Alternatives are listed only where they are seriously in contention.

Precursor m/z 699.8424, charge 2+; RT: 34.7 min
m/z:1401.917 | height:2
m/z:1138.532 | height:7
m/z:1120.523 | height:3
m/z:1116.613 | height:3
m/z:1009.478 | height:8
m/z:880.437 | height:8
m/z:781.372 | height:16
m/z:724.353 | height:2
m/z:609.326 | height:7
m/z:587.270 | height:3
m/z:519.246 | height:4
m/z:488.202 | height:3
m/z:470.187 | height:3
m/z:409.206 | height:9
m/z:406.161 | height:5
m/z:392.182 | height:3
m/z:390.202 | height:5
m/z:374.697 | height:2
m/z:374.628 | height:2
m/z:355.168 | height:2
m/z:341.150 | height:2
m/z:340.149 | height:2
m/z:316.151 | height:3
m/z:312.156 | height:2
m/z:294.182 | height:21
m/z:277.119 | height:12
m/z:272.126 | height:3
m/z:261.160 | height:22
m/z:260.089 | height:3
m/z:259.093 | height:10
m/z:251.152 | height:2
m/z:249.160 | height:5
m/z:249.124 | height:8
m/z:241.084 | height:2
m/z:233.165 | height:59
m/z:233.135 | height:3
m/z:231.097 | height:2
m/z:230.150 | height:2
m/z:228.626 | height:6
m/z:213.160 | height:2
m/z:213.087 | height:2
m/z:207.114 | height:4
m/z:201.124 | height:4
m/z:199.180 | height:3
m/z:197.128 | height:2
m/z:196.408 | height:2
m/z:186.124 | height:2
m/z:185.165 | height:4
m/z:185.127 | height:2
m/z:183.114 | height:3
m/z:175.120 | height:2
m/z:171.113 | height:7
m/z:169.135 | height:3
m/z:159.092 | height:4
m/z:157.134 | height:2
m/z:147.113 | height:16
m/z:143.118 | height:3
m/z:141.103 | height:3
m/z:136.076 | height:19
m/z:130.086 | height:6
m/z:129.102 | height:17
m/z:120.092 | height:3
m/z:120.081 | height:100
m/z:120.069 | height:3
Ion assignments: 147.113 = y1, 294.182 = y2, 409.206 = y3, 609.326 = y5, 724.353 = y6, 781.372 = y7, 880.437 = y8, 1009.478 = y9, 1138.532 = y10, 261.160 = b2, 390.202 = b3, 519.246 = b4, 129.102 = y1-H2O, 130.086 = y1-NH3, 392.182 = y3-NH3, 1120.523 = y10-H2O, 233.165 = a2, 183.114 = internal-SI-H2O, 201.124 = internal-SI, 231.097 = internal-EE-CO, 241.084 = internal-EE-H2O, 249.124 = internal-FE-CO, 259.093 = internal-EE, 260.089 = internal-GDS, 272.126 = internal-VGD, 277.119 = internal-FE, 316.151 = internal-DSI, 406.161 = internal-FEE, 120.081 = imm F
Candidate: LFEEVGDSIDFK
Confidence: 99%
Not ruled out: none
Mods: none
Matched intensity: 76%
Bonds covered: 9 of 11
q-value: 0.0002
Order not shown by the fragments: L1-F2, S8-I9

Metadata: Protease: trypsin. Run on Q Exactive HF, fragmented with HCD.